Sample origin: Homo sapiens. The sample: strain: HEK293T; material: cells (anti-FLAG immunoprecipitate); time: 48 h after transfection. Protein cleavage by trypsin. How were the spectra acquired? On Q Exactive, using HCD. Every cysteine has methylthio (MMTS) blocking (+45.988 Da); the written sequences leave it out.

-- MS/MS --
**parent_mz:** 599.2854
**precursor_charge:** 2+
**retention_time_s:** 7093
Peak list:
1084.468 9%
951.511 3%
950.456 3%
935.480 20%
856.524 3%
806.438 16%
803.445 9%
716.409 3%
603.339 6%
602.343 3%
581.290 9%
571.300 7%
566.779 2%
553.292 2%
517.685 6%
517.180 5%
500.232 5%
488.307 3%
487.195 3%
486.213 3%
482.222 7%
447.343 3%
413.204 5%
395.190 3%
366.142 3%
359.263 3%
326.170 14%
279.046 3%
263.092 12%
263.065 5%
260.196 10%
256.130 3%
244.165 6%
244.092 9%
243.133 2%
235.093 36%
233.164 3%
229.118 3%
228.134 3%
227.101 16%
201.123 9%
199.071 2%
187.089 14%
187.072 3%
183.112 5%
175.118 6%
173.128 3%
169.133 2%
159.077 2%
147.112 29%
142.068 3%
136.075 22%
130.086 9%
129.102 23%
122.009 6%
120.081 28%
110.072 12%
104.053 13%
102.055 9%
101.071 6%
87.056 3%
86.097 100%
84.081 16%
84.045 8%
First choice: LCEGFNEVLK [0.99]
Modified residues: only the fixed ones; Chemical formula: C52H84N12O16S2; Monoisotopic mass: 1196.5570 Da; Precursor error: -0.6 ppm; Backbone bonds with an ion: 8 of 9; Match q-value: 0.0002; Source protein: Coiled-coil-helix-coiled-coil-helix domain-containing protein 2 (CHCHD2, Q9Y6H1)
Peak assignments: 84.045 (imm(E-H2O)) | 84.081 (imm(K-NH3)) | 86.097 (imm(L/I)) | 87.056 (imm(N)) | 102.055 (imm(E)) | 120.081 (imm(F)) | 129.102 (y1-H2O) | 130.086 (y1-NH3) | 147.112 (y1) | 159.077 (int EG-CO) | 187.072 (int EG) | 201.123 (int EV-CO) | 229.118 (int EV) | 235.093 (a2) | 244.092 (int NE) | 260.196 (y2) | 279.046 (int CE) | 359.263 (y3) | 488.307 (y4) | 602.343 (y5) | 806.438 (y7) | 935.480 (y8) | 1084.468 (y9)